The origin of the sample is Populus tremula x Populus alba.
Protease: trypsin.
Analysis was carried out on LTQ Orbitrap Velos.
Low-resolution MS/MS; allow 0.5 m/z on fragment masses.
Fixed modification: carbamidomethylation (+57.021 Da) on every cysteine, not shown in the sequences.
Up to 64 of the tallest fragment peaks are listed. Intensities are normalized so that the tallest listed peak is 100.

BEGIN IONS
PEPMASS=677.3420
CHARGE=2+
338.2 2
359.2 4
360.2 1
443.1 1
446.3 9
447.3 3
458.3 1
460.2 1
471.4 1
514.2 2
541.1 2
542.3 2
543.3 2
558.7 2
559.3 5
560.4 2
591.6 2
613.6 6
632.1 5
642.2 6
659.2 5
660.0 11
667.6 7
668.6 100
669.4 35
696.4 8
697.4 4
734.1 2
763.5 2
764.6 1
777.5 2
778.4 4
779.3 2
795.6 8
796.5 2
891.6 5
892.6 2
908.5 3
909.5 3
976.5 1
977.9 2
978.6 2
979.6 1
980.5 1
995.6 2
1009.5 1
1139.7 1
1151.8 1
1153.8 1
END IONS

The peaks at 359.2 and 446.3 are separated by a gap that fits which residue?
It works out to 87.1, which fits serine (S) (residue mass 87.0).

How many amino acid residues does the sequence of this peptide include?
Number of residues: 12.

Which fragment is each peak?
359.2,y3 +PSR
446.3,y4 +S
696.4,y6 +HL
613.6,y11²⁺
908.5,b8
995.6,b9 +S
891.6,b8-NH3
668.6,precursor-H2O²⁺
360.2,y3 13C
447.3,y4 13C
697.4,y6 13C
892.6,b8-NH3 13C

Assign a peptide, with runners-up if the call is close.
QSEDVVHLSPSR
ID confidence: confident, 99%

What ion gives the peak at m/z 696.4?
That's y6 at m/z 696.4, in other words the last 6 residues (HLSPSR), charge 1+.